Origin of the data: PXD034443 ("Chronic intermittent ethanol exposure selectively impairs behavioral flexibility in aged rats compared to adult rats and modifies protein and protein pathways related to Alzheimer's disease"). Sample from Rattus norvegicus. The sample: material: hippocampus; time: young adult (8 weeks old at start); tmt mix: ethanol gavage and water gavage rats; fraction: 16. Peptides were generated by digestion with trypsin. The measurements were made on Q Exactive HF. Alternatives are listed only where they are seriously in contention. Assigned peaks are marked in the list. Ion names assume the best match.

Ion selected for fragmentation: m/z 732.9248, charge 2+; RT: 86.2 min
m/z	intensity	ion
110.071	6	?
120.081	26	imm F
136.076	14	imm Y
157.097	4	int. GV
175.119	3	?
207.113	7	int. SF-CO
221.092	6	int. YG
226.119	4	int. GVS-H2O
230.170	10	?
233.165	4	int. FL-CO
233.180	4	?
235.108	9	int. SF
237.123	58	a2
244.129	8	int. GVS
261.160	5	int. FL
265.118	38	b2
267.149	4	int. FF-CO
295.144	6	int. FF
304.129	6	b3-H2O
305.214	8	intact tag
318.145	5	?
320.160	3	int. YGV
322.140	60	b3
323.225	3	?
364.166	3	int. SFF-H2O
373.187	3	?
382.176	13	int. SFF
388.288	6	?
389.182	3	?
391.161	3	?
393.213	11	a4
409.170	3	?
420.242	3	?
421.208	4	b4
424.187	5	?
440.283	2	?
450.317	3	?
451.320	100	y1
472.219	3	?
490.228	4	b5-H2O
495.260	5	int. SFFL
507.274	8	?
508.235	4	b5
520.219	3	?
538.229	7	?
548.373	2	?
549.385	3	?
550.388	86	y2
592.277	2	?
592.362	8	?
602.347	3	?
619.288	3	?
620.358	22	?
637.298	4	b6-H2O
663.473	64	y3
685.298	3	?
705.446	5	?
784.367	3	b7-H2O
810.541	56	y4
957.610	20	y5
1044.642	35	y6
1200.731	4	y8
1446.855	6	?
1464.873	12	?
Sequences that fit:
1. TYGVSFFLVK(tmtpro), 99%
Elemental formula: C66[13C]7H110N12[15N]2O17 | Monoisotopic mass: 1463.8349 Da | Precursor mass error: +0.1 ppm | Share of listed intensity explained: 82% | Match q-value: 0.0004 | Order taken from the database: T1-Y2